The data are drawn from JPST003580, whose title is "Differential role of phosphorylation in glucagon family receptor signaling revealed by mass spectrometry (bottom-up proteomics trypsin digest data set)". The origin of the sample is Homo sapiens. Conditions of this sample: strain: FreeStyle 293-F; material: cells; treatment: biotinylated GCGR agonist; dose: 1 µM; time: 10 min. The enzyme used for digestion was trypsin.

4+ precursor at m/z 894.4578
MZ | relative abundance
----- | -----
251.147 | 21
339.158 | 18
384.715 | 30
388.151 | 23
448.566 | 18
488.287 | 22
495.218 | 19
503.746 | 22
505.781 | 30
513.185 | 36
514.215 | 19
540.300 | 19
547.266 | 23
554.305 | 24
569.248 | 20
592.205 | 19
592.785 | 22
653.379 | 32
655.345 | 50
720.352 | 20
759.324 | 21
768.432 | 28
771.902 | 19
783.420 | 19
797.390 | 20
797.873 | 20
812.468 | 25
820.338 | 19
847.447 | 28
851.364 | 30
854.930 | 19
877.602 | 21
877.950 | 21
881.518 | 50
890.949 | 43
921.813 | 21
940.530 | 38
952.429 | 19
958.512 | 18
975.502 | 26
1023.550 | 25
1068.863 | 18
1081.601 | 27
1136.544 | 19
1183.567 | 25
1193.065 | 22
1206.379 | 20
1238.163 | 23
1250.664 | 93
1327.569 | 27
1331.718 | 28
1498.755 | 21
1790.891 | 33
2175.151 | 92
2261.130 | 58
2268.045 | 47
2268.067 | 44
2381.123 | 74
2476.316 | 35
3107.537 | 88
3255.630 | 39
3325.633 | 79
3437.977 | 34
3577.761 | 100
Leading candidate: HLAFLAESC[+57.0215]ATLSQEQHSQELLAELLTHLER 0.90
Mods: carbamidomethylation on C9
Elemental formula: C155H248N44O51S
Monoisotopic mass: 3573.7886 Da
Matched intensity: 26%
Cleavages seen: 13 of 30
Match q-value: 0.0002
Measured neutral mass: 3573.802 Da
Order not fixed by the main ion series: H1-L2, A3-A6, E7-A10, T11-L12, S13-Q14, E15-E20, H28-R31
Annotation: 554.305 y4, 655.345 y5 +T, 768.432 y6 +L, 384.715 y6 2+, 881.518 y7 +L, 505.781 y8 2+ +E, 1081.601 y9 +A, 1023.550 y17 2+, 2261.130 y19 +SQ, 1238.163 y21 2+ +TL, 251.147 b2 +HL, 653.379 b6, 2268.045 b20, 2381.123 b21 +L, 1183.567 b11-H2O